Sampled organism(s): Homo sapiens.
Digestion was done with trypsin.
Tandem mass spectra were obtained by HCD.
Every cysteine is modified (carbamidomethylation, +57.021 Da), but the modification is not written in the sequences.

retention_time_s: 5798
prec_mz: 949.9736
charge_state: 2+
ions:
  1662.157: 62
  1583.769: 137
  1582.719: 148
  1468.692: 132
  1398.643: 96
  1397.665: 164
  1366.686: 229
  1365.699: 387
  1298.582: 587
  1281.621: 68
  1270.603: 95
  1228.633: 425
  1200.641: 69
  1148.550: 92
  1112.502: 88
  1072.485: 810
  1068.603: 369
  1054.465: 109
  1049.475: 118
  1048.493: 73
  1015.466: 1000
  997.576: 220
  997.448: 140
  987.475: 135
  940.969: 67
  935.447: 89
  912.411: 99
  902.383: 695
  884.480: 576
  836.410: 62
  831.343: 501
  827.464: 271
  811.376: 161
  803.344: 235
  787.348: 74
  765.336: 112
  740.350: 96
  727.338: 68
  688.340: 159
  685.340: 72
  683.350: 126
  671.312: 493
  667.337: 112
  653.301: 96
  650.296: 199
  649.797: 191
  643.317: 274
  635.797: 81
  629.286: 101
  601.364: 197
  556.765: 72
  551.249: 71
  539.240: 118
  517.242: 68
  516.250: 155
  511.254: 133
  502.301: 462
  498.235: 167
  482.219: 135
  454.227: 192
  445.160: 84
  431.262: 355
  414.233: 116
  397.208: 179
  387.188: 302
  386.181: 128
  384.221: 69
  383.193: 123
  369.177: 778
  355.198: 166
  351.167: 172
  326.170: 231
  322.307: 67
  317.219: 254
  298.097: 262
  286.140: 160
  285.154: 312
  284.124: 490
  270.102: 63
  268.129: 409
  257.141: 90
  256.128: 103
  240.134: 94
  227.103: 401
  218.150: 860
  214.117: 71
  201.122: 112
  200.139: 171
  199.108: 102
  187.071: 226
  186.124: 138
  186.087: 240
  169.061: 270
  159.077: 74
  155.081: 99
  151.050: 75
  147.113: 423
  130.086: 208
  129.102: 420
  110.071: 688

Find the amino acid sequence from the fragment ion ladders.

From precursor m/z 949.9736 and charge 2+, the neutral mass comes to 1897.933 Da.

y series read C-terminus first; origin at water plus a proton (19.018):
y1 147.113: +128.095 = K
y2 218.150: +71.037 = A
y3 317.219: +99.069 = V
y4 431.262: +114.043 = N
y5 502.301: +71.039 = A
y6 601.364: +99.063 = V
y8 827.464: +226.100 = maybe E + P; order not shown
y9 884.480: +57.016 = G
y10 997.576: +113.096 = L/I
y11 1068.603: +71.027 = A
y12 1228.633: +160.030 = C(+57.02)
y13 1365.699: +137.066 = H
Difference between MH+ and the last y ion: 533.24 = a gap of unknown composition

Start at 1.007 (a proton) and follow the b series from the N-terminus:
b 187.071: +186.064 = maybe W, or A + D, or E + G; order not shown
b 286.140: +99.069 = V
b 387.188: +101.048 = T
b 671.312: +284.124 = maybe F + H; order not shown
b 831.343: +160.031 = C(+57.02)
b 902.383: +71.040 = A
b 1015.466: +113.083 = L/I
b 1072.485: +57.019 = G
b 1298.582: +226.097 = maybe E + P; order not shown
b 1397.665: +99.083 = V
b 1468.692: +71.027 = A
b 1582.719: +114.027 = N
The last b ion falls 298.21 short of MH+ minus water, which corresponds to a gap of unknown composition

The complement of y 1365.699 lies 147.06 from b 387.188: F

So far the sequence reads [186.064]VTFHCALG[226.097]VANVAK, with masses in place of the unread parts. L is written for L/I.

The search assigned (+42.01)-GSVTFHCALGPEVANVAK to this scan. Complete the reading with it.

186.064: (+42.01)-GS, 186.064 by calculation
226.097: PE, 226.095 by calculation
Its calculated mass is 1897.936 Da, and the precursor gives 1897.933.

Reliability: almost certain
Fragment ions:
| m/z | ion |
|---|---|
| 110.071 | H immonium |
| 129.102 | y(1)-H2O |
| 130.086 | y(1)-NH3 |
| 147.113 | y(1) |
| 155.081 | int. GP |
| 159.077 | a(2) |
| 169.061 | b(2)-H2O |
| 186.087 | int. AN |
| 186.124 | int. NV-CO |
| 187.071 | b(2) |
| 199.108 | int. PE-CO |
| 200.139 | y(2)-H2O |
| 201.122 | y(2)-NH3 |
| 214.117 | int. NV |
| 218.150 | y(2) |
| 227.103 | int. PE |
| 268.129 | b(3)-H2O |
| 270.102 | int. HC-CO |
| 284.124 | int. GPE |
| 285.154 | int. VAN |
| 286.140 | b(3) |
| 298.097 | int. HC |
| 317.219 | y(3) |
| 326.170 | int. PEV |
| 369.177 | b(4)-H2O |
| 383.193 | int. GPEV |
| 384.221 | int. VANV |
| 386.181 | int. TFH |
| 387.188 | b(4) |
| 397.208 | int. LGPE |
| 414.233 | y(4)-NH3 |
| 431.262 | y(4) |
| 482.219 | int. HCAL |
| 502.301 | y(5) |
| 511.254 | int. PEVAN |
| 516.250 | b(5)-H2O |
| 601.364 | y(6) |
| 643.317 | a(6) |
| 649.797 | b(12)^2+ |
| 650.296 | b(12)^2+ M+1 |
| 653.301 | b(6)-H2O |
| 671.312 | b(6) |
| 683.350 | y(13)^2+ |
| 827.464 | y(8) |
| 831.343 | b(7) |
| 884.480 | y(9) |
| 902.383 | b(8) |
| 940.969 | parent-H2O^2+ |
| 987.475 | a(9) |
| 997.448 | b(9)-H2O |
| 997.576 | y(10) |
| 1015.466 | b(9) |
| 1054.465 | b(10)-H2O |
| 1068.603 | y(11) |
| 1072.485 | b(10) |
| 1228.633 | y(12) |
| 1298.582 | b(12) |
| 1365.699 | y(13) |
| 1397.665 | b(13) |
| 1468.692 | b(14) |
| 1582.719 | b(15) |